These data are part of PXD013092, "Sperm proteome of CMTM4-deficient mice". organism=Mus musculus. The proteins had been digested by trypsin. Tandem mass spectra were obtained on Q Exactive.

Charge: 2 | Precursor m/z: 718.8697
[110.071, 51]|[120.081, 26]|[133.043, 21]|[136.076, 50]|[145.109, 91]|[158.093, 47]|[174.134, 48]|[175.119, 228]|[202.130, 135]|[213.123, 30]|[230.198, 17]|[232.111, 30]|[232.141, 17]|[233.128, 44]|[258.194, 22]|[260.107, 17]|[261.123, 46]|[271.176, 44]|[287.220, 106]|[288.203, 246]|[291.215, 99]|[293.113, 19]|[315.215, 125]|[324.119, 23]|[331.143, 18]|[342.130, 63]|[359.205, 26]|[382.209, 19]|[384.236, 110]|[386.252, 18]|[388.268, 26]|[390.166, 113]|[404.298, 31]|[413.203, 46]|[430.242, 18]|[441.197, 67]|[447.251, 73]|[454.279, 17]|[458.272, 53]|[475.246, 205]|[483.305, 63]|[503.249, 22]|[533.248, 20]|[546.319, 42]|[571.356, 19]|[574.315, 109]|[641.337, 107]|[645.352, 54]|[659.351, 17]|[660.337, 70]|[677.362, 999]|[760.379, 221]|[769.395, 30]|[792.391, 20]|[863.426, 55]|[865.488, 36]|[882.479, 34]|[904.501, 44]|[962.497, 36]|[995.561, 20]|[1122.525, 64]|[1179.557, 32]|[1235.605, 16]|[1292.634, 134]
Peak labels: 133.04 (imm C(cam)), 136.08 (imm Y), 145.11 (cleaved tag), 158.09 (y1-NH3), 174.13 (a1), 175.12 (y1), 202.13 (b1), 232.11 (int C[Carbamidomethyl]V-CO), 233.13 (int PY-CO), 260.11 (int C[Carbamidomethyl]V), 261.12 (int PY), 271.18 (y2-NH3), 287.22 (a2), 288.20 (y2), 293.11 (int YE), 315.22 (b2), 331.14 (int C[Carbamidomethyl]VA), 390.17 (int PYE), 447.25 (a3), 475.25 (b3), 503.25 (int PYEI), 546.32 (a4), 574.32 (b4), 645.35 (b5), 659.35 (y5-H2O), 660.34 (y5-NH3), 677.36 (y5), 760.38 (b6), 792.39 (y6), 863.43 (y7), 962.50 (y8), 1122.53 (y9), 1235.61 (y10)
Peptide call: [iTRAQ4plex]-GIC[Carbamidomethyl]VADPYEIR
Probability correct: 99%
Molecular formula: C60[13C]3H101N16[15N]O19S
Mass error: -0.2 ppm
Explained intensity: 72%
Bonds covered: 8 of 10
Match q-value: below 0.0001
Protein match: Complement C3 (C3, P01027)
Location: 814-824
Species: Mus musculus
Observed mass: 1435.725 Da
Residues whose order the peaks leave open: P7-E9